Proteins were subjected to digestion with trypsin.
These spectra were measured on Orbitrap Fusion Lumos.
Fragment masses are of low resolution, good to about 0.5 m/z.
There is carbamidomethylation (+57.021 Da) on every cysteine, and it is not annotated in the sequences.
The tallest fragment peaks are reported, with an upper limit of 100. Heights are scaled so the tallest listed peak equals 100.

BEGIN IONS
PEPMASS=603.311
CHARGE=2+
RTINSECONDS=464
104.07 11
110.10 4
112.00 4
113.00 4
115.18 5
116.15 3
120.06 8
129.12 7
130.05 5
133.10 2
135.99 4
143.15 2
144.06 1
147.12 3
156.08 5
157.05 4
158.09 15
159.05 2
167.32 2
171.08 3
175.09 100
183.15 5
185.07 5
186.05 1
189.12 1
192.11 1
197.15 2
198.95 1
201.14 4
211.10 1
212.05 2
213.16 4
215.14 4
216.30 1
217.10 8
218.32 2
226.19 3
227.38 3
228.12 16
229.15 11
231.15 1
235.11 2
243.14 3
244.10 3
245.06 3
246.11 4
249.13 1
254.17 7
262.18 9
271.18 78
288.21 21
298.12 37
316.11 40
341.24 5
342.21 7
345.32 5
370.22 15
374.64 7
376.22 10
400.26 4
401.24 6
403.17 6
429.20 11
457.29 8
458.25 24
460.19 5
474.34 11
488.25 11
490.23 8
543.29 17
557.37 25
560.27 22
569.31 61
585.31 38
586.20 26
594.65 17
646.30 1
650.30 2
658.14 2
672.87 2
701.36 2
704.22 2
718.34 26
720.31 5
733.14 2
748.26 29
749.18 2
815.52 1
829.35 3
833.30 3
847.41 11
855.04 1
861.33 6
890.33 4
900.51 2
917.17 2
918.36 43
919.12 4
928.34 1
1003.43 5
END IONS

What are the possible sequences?
1. MRAEMELGLR	secure, 99%

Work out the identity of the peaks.
175.09	y1+
271.18	b2-NH3+ or y2-NH3+
918.36	y8+ or b8+
748.26	b6+
718.34	y6+
458.25	y4+
288.21	y2+ or b2+
158.09	y1-NH3+
847.41	y7+
488.25	b4+
342.21	b3-NH3+
861.33	b7+
345.32	y3+
720.31	a6+
341.24	b3-H2O+
1003.43	a9+
829.35	y7-H2O+
749.18	b6+ 13C

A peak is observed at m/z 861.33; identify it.
m/z 861.33, ion b7+, the first 7 residues (MRAEMEL), charge 1+.

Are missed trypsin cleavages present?
Cleavage was missed after R2, for a total of 1.

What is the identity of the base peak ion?
The peak at m/z 175.09 is y1+: the last residue (R), charge 1+.

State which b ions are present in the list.
b4, b6 and b7.